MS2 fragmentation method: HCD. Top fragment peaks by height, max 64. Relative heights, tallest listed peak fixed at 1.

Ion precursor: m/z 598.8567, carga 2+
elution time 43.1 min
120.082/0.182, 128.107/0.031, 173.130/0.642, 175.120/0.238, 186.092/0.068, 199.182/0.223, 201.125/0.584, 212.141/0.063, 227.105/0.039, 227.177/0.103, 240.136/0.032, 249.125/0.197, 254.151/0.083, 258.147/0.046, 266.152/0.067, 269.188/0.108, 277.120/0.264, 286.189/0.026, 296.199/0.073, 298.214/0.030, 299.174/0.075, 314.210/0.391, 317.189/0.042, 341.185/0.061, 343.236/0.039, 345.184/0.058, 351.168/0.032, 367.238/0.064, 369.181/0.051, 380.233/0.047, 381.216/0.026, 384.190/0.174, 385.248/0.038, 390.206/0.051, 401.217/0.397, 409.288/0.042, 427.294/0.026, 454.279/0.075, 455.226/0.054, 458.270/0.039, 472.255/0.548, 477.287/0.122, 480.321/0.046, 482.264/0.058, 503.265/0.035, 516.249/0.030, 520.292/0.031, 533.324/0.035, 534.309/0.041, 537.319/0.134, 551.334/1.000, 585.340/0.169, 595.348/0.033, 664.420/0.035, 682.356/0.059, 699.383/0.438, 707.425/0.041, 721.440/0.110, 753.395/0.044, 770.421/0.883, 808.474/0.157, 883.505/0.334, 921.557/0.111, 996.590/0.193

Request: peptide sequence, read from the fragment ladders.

The neutral mass is 1195.699 Da for the 2+ precursor at m/z 598.8567.

y ladder (C-terminus first), start = water + proton (19.018):
y1 175.120: +156.102 = R
y3 401.217: +226.097 = a gap consistent with E + P
y4 472.255: +71.038 = A
y5 585.340: +113.085 = L/I
y6 699.383: +114.043 = N
y7 770.421: +71.038 = A
y8 883.505: +113.084 = L/I
y9 996.590: +113.085 = L/I
MH+ exceeds the last y ion by 200.12, corresponding to a gap consistent with L/I + S, or T + V

With a proton (1.007) as the starting point, the b ladder from the N-terminus reads:
b2 201.125: +200.118 = a gap consistent with L/I + S, or T + V
b3 314.210: +113.085 = L/I
b4 427.294: +113.084 = L/I

What the steps support is <200.118>LLANLA<226.097>R; they leave the rest open. Any L could be I.

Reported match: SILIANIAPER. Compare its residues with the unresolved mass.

- SI: calculated 200.116, observed 200.118
- PE: calculated 226.095, observed 226.097
Calculated mass 1195.692 Da; observed 1195.699 Da.

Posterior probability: 0.99
Peak identities:
y1	175.120
y3	401.217
y4	472.255
y5	585.340
y6	699.383
y7	770.421
y8	883.505
y9	996.590
b2	201.125
b3	314.210
b4	427.294
y3-NH3	384.190
y4-NH3	455.226
y6-NH3	682.356
y7-NH3	753.395
b3-H2O	296.199
b4-H2O	409.288
b5-H2O	480.321
b6-NH3	595.348
a2	173.130
IL-CO internal	199.182
PE internal	227.105
IL internal	227.177
LIA internal	298.214
IAN internal	299.174